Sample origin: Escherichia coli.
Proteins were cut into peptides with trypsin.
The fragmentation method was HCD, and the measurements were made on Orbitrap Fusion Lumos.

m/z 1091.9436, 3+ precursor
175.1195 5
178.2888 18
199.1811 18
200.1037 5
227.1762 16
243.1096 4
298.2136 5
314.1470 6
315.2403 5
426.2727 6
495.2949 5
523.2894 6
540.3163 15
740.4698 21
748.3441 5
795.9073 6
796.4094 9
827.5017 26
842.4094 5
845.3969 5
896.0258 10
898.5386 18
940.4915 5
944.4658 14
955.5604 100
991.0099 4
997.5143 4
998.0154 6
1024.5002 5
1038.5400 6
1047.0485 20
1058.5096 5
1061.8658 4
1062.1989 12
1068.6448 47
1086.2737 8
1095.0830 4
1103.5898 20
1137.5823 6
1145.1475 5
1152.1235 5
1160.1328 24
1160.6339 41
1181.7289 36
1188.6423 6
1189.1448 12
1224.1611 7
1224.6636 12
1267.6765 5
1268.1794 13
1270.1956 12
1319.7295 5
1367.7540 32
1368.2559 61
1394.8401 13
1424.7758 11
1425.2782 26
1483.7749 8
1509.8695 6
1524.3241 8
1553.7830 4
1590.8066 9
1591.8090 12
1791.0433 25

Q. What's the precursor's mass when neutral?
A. 3272.809 Da [(m/z − 1.00728) × 3].

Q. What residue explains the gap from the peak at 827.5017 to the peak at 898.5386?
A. The separation is 71.0369, consistent with alanine (A) at residue mass 71.0371.

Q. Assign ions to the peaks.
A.
  955.5604 y_9+
  1368.2559 y_26++ isotope
  1068.6448 y_10+
  1160.6339 b_22++ isotope
  1181.7289 y_11+
  1367.7540 y_26++
  1425.2782 y_27++ isotope
  827.5017 y_7+
  1791.0433 y_18+
  1160.1328 b_22++
  740.4698 y_6+
  1047.0485 b_20++
  1103.5898 b_21++
  898.5386 y_8+
  199.1811 a_2+
  227.1762 b_2+
  540.3163 b_5+
  1268.1794 b_25++ isotope
  1394.8401 y_14+
  1224.6636 b_24++ isotope
  1189.1448 b_23++ isotope
  1424.7758 y_27++
  896.0258 y_18++
  1086.2737 precursor-NH3+++
  1483.7749 b_13+
  1524.3241 y_29++
  1224.1611 b_24++
  314.1470 internal AQN
  1188.6423 b_23++
  998.0154 b_19++ isotope
  523.2894 b_5-NH3+
  1509.8695 y_15+
  1038.5400 b_20-NH3++
  426.2727 b_4+
  1267.6765 b_25++
  200.1037 internal AQ
  298.2136 b_3+
  175.1195 y_1+
  940.4915 b_17++
  1095.0830 b_21-NH3++
  997.5143 b_19++
  243.1096 internal QN

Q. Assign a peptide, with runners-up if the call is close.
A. LIAQNPVSYNFHVPLADGGVLLGASPELLLR (almost certain)

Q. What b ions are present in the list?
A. b2, b3, b4, b5, b13, b17, b19, b20, b21, b22, b23, b24 and b25.

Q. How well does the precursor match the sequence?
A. The expected m/z is 1091.9380, making the error +5.1 ppm.